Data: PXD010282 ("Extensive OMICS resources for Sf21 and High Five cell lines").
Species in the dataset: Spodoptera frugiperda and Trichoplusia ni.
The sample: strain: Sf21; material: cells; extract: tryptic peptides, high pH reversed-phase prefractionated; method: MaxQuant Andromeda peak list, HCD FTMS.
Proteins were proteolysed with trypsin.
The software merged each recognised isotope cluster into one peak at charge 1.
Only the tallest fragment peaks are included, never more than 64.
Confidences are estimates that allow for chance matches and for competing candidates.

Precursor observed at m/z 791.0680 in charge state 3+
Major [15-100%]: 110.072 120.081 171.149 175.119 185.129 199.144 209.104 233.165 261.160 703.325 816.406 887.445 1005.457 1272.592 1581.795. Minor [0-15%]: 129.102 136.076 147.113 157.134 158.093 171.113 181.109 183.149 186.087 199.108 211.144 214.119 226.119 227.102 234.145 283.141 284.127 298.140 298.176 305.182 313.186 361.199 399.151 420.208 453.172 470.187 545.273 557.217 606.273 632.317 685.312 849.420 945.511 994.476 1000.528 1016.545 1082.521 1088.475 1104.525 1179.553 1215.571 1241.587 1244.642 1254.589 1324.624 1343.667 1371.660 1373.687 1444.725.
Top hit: LALEDKEN(deam)SVDGVIAIPGEDASK
ID confidence: 90%
Close rivals: nothing close
Monoisotopic mass: 2370.1802 Da
Precursor error: +0.8 ppm
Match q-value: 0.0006
Order taken from the database: L1-A2, L3-D11, G18-E19
Labelled peaks:
147.113: y1
234.145: y2
305.182: y3
420.208: y4
606.273: y6
703.325: y7
816.406: y8
887.445: y9
1000.528: y10
185.129: b2
1215.571: b11
1272.592: b12
1371.660: b13
129.102: y1-H2O
685.312: y7-H2O
1254.589: b12-H2O
1104.525: b22-NH3++
157.134: a2
1343.667: a13
399.151: int. PGED
470.187: int. PGEDA
557.217: int. PGEDAS